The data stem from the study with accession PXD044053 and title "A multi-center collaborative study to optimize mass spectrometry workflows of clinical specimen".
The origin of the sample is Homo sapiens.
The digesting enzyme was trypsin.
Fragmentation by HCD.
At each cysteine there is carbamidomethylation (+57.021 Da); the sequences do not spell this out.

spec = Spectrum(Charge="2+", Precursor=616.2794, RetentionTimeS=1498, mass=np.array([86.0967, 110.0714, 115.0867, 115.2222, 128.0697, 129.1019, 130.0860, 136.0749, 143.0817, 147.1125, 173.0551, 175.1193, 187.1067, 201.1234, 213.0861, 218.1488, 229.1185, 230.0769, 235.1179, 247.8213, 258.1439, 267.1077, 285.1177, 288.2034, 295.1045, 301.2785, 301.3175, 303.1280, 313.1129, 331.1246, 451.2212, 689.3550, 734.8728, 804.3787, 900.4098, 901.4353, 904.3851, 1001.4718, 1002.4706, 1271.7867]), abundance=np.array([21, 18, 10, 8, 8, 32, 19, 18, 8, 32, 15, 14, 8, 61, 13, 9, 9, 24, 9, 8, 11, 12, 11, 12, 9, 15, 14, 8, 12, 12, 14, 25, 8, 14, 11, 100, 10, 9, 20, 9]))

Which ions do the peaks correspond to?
{"175.1193": "y1 +R", "288.2034": "y2 +L", "689.3550": "y6", "804.3787": "y7 +D", "901.4353": "y8 +P", "451.2212": "y8++", "173.0551": "b2 +DG", "230.0769": "b3 +G", "331.1246": "b4 +T", "313.1129": "b4-H2O", "303.1280": "a4", "213.0861": "PD internal", "86.0967": "imm L/I"}

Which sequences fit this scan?
#1 DGGTPDSGQELR | 0.99

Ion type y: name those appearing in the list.
y1, y2, y6, y7 and y8.

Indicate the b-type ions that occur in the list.
b2, b3 and b4.

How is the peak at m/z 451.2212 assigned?
The ion y8++ gives the peak at m/z 451.2212; it corresponds to the last 8 residues (PDSGQELR), charge 2+.

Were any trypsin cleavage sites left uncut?
Zero.